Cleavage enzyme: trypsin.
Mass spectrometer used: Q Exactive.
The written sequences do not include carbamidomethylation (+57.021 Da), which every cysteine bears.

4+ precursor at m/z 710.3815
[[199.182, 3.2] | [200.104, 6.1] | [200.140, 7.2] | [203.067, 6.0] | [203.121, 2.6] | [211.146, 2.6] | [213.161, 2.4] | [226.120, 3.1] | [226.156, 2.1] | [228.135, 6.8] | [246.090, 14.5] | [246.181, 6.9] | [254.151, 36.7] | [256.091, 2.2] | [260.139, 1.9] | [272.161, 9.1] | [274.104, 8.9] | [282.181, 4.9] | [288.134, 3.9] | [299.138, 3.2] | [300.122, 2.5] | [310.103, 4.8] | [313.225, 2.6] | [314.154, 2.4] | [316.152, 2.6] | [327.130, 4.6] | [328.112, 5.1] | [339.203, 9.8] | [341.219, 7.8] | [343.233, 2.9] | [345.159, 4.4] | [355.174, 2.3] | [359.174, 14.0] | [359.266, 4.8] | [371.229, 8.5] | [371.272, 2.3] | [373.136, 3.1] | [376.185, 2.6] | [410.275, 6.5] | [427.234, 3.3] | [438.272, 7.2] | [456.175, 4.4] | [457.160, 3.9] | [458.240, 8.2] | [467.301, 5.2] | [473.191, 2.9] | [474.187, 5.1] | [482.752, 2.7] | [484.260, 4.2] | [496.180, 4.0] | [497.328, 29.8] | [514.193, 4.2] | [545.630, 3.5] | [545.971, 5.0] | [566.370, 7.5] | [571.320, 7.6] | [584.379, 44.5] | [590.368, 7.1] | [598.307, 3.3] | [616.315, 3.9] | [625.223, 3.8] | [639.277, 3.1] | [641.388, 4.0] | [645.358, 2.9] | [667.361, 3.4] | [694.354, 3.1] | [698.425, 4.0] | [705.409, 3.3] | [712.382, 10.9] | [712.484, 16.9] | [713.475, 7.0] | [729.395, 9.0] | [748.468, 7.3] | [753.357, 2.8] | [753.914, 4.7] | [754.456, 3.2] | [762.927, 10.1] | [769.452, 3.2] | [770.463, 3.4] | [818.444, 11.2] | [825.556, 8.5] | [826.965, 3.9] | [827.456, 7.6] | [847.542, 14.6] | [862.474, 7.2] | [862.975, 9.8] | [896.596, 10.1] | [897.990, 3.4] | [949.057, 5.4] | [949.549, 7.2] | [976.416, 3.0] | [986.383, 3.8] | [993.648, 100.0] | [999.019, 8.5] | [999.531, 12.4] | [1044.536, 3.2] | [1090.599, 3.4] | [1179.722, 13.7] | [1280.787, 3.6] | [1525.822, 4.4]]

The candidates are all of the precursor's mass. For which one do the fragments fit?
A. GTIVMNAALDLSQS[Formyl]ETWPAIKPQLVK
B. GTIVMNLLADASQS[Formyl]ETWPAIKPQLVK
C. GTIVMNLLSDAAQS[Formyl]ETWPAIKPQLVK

The peptide is GTIVMNLLSDAAQS[Formyl]ETWPAIKPQLVK (C).

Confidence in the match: 0.85
Fragment matches:
200.104	int. AQ
200.140	int. NL-CO
203.067	int. SD
213.161	int. IV
226.120	int. PQ
226.156	int. KP
228.135	int. NL
246.090	int. MN
246.181	y2
254.151	b3-H2O
256.091	int. SDA-H2O
260.139	int. TW-CO
272.161	b3
274.104	int. SDA
282.181	int. PAI
288.134	int. TW
313.225	int. AIK
316.152	int. LSD
339.203	int. PQL
341.219	int. NLL
343.233	a4
345.159	int. VMN
359.174	int. MNL
359.266	y3
371.229	b4
373.136	int. QS[Formyl]E
410.275	int. PAIK
438.272	int. PQLV
467.301	int. IKPQ
474.187	int. QS[Formyl]ET
484.260	b5-H2O
497.328	y9(2+)
584.379	y5
590.368	y10(2+)
598.307	b6-H2O
616.315	b6
705.409	y12(2+)
729.395	b7
753.914	y13-H2O(2+)
762.927	y13(2+)
818.444	y14-NH3(2+)
825.556	y7
826.965	y14(2+)
862.474	y15(2+)
862.975	y15(2+) isotope
896.596	y8
897.990	y16(2+)
993.648	y9
999.019	y18(2+)
1044.536	b10
1179.722	y10
1280.787	y11